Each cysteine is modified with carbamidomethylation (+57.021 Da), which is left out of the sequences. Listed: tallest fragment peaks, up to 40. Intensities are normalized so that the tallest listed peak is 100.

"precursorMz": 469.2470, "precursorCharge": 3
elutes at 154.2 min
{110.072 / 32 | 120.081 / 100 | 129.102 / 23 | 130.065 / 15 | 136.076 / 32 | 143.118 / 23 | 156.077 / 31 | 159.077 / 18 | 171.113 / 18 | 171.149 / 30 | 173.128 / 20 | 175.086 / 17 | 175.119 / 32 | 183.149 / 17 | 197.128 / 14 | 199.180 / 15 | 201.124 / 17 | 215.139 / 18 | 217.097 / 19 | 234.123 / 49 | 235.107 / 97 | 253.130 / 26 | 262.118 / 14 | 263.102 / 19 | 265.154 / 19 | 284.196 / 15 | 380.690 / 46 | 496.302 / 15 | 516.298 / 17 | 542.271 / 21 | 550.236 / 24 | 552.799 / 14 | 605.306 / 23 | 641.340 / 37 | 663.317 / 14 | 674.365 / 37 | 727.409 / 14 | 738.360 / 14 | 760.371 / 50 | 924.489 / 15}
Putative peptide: NFGLLTPIEQHH
Certainty: 75%
Lower-ranked matches: something unlisted 25%
Interpreted peaks: 110.072: H immonium, 120.081: F immonium, 156.077: y1, 234.123: a2, 262.118: b2, 284.196: internal GLL, 380.690: y6(2+), 550.236: y4, 605.306: internal PIEQH, 663.317: y5, 760.371: y6

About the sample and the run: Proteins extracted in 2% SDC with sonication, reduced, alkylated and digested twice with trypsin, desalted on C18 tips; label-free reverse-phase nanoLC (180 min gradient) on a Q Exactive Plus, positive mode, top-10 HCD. Experimental condition: organism: Synechococcus; treatment: cyanophage infection. Cleavage enzyme: trypsin. Note that fragmentation was by HCD.